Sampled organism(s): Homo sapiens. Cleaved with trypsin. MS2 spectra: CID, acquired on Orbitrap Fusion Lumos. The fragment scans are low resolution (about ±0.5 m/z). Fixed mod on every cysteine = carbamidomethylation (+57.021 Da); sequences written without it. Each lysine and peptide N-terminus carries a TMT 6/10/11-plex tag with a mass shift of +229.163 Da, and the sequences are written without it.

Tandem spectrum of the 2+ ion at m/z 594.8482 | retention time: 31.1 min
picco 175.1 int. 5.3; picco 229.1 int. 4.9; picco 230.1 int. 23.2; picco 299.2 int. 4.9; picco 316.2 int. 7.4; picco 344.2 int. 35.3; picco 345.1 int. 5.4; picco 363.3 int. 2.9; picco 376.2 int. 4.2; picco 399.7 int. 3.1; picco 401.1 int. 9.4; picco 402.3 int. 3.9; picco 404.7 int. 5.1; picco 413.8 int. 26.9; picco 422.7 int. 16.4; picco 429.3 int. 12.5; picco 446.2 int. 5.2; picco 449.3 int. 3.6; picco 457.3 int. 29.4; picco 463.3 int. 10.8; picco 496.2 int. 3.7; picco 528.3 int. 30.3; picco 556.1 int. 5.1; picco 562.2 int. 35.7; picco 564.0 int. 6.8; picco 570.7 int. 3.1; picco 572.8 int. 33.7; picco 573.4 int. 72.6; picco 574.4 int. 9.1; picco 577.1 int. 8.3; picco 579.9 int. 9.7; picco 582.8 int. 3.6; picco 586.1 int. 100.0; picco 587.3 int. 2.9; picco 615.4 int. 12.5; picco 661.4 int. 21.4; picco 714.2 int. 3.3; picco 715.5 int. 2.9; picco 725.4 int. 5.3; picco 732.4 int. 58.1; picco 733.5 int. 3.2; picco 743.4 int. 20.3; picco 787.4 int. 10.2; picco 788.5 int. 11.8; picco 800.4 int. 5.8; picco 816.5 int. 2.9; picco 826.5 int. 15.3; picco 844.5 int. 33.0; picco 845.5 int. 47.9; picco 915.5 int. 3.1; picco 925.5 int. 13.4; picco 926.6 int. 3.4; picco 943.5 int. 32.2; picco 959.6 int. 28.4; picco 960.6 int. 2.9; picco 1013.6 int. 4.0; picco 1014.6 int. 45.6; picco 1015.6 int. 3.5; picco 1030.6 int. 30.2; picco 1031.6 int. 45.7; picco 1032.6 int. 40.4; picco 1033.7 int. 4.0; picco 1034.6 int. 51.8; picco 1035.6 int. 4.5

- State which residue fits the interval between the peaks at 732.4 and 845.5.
  It works out to 113.1, which fits leucine or isoleucine (L/I) (residue mass 113.1).

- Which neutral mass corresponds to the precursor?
  1187.682 Da, i.e. (m/z − 1.00728) × 2.

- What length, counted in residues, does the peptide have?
  Peptide length = 9 residues.

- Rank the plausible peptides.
  NIASQTVAR
Probability correct: 99%

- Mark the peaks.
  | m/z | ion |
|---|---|
| 175.1 | y1 |
| 229.1 | y2-NH3 |
| 316.2 | a1 |
| 344.2 | b1 |
| 429.3 | a2 |
| 457.3 | b2 |
| 528.3 | b3 |
| 574.4 | y5 |
| 586.1 | precursor-H2O++ |
| 615.4 | b4 |
| 661.4 | y6 |
| 725.4 | b5-H2O |
| 732.4 | y7 |
| 733.5 | y7 iso1 |
| 743.4 | b5 |
| 816.5 | a6 |
| 826.5 | b6-H2O |
| 844.5 | b6 |
| 845.5 | y8 |
| 925.5 | b7-H2O |
| 943.5 | b7 |
| 1014.6 | b8 |
| 1015.6 | b8 iso1 |

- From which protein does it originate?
  E3 ubiquitin-protein ligase HERC2 (HERC2, O95714), residues 1018 to 1026.

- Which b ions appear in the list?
  b1, b2, b3, b4, b5, b6, b7 and b8.

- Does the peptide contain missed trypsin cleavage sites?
  The peptide contains none.

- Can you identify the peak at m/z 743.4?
  m/z 743.4 is b5: the first 5 residues (NIASQ), charge 1+.